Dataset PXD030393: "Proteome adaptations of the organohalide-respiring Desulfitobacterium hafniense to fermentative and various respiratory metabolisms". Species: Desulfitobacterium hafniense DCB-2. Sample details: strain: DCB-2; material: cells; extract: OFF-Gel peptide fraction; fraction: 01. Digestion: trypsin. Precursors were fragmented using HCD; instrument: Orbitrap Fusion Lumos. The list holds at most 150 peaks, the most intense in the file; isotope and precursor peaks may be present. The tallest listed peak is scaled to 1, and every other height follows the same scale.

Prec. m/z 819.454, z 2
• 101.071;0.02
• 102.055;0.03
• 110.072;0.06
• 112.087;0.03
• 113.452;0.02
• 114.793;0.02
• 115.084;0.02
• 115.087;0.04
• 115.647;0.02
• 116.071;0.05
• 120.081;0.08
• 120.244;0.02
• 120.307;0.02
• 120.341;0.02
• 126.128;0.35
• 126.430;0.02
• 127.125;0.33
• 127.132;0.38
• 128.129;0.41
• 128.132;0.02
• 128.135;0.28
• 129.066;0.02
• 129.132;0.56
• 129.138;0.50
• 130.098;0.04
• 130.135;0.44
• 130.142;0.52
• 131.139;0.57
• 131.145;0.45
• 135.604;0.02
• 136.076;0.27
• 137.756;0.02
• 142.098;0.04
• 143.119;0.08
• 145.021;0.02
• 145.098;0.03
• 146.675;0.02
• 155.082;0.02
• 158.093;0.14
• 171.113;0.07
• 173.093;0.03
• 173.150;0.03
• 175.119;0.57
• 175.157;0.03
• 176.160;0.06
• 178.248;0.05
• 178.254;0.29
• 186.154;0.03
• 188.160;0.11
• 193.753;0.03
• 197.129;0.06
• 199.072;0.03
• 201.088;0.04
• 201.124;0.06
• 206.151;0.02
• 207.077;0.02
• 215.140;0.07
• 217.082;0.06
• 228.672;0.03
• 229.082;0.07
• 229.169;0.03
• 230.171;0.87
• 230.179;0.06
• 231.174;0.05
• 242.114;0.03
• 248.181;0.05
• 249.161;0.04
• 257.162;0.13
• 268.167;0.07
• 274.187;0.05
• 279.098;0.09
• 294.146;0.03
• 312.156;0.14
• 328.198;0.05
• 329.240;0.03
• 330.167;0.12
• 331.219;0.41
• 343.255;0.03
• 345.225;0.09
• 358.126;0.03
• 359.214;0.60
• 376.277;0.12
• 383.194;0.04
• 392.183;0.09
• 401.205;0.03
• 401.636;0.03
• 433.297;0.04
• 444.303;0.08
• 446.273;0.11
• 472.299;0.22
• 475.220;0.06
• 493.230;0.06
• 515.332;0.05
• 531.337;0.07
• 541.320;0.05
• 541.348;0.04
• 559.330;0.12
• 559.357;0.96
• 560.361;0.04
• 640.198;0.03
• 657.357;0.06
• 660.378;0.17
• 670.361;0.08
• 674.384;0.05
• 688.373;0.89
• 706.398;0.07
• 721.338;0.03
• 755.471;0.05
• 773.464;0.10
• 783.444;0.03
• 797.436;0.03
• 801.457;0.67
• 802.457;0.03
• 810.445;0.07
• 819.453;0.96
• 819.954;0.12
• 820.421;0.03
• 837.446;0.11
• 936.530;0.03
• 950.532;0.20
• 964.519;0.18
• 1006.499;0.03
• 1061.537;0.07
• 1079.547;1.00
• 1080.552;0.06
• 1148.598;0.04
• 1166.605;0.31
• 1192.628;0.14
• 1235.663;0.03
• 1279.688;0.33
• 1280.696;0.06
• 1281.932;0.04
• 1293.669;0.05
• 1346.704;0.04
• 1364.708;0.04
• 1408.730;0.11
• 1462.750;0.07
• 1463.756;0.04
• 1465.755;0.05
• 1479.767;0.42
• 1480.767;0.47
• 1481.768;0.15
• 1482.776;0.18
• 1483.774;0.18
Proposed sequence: [+229.1629]-ELSEIYDLTAVR
ID confidence: 99%
Modifications: a TMT 6/10/11-plex tag on the N-terminus
Formula: C70[13C]4H121N16[15N]O24
Calculated mass: 1636.8875 Da
Share of listed intensity explained: 80%
Neutral mass: 1636.893 Da
Fragment matches: 175.119 = y1+, 274.187 = y2+, 345.225 = y3+, 446.273 = y4+, 559.357 = y5+, 674.384 = y6+, 837.446 = y7+, 950.532 = y8+, 1166.605 = y10+, 1279.688 = y11+, 359.214 = b1+, 472.299 = b2+, 559.330 = b3+, 688.373 = b4+, 801.457 = b5+, 964.519 = b6+, 1079.547 = b7+, 1192.628 = b8+, 1293.669 = b9+, 1364.708 = b10+, 158.093 = y1-NH3+, 257.162 = y2-NH3+, 328.198 = y3-NH3+, 541.348 = y5-H2O+, 657.357 = y6-NH3+, 1148.598 = y10-H2O+, 541.320 = b3-H2O+, 670.361 = b4-H2O+, 783.444 = b5-H2O+, 1061.537 = b7-H2O+, 1346.704 = b10-H2O+, 331.219 = a1+, 444.303 = a2+, 531.337 = a3+, 660.378 = a4+, 773.464 = a5+, 936.530 = a6+, 810.445 = precursor-H2O++, 819.453 = precursor++, 143.119 = internal-AV-CO, 145.098 = internal-TA-CO, 155.082 = internal-TA-H2O, 171.113 = internal-AV, 173.093 = internal-TA, 197.129 = internal-LT-H2O, 199.072 = internal-SE-H2O, 201.124 = internal-LS, 215.140 = internal-LT, 217.082 = internal-SE, 279.098 = internal-YD, 312.156 = internal-LSE-H2O, 330.167 = internal-LSE, 392.183 = internal-IYD, 401.205 = internal-DLTA, 493.230 = internal-SEIY, 102.055 = immonium E, 112.087 = immonium R-NH3, 136.076 = immonium Y, 230.171 = intact tag, 126.128 = reporter ion, 127.125 = reporter ion, 127.132 = reporter ion, 128.129 = reporter ion, 128.132 = reporter ion, 128.135 = reporter ion, 129.132 = reporter ion, 129.138 = reporter ion, 130.135 = reporter ion, 130.142 = reporter ion, 131.139 = reporter ion, 131.145 = reporter ion, 231.174 = intact tag M+1, 560.361 = y5+ M+1, 802.457 = b5+ M+1, 819.954 = precursor++ M+1, 1080.552 = b7+ M+1, 1280.696 = y11+ M+1